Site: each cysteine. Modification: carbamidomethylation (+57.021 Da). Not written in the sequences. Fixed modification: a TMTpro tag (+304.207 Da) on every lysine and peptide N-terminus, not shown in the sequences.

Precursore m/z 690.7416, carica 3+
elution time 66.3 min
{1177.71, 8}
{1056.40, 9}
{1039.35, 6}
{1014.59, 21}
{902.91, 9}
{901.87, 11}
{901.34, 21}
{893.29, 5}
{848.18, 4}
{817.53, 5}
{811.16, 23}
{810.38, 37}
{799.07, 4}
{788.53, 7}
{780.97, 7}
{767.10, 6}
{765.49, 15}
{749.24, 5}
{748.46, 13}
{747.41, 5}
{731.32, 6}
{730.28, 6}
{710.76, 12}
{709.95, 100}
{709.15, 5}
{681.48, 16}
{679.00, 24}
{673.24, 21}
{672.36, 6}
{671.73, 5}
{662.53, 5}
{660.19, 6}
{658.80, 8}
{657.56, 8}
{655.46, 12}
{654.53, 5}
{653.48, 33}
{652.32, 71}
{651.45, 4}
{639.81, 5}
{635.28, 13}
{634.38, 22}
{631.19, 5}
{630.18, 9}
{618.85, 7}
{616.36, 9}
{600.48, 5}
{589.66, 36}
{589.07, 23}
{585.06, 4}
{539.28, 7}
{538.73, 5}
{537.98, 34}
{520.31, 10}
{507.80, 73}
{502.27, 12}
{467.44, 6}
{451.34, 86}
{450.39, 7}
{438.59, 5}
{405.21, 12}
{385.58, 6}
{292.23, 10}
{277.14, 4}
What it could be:
- DPLTGILYQINSK	99%
Modified residues: only the fixed ones; Calculated mass: 2069.2018 Da; Error: +0.6 ppm; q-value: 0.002; Protein: Macrophage mannose receptor 1 (Mrc1, Q61830); Species: Mus musculus; Measured neutral mass: 2069.203 Da
Explained peaks: 709.95 b10(2+), 451.34 y1, 507.80 b7(2+), 652.32 y3, 810.38 b12(2+), 589.66 b8(2+), 537.98 y2, 634.38 y3-H2O, 901.34 b6, 1014.59 b7, 765.49 y4, 748.46 y4-NH3, 630.18 b3, 1056.40 y6, 1177.71 b8, 788.53 b5, 767.10 b11(2+), 731.32 b4, 747.41 y4-H2O

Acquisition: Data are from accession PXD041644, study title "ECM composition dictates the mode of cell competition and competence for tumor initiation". Sample from Mus musculus. Experimental condition: material: dermis. Cleavage enzyme: trypsin. Run on Orbitrap Fusion Lumos, fragmented with CID. Fragment tolerance: 0.5 m/z.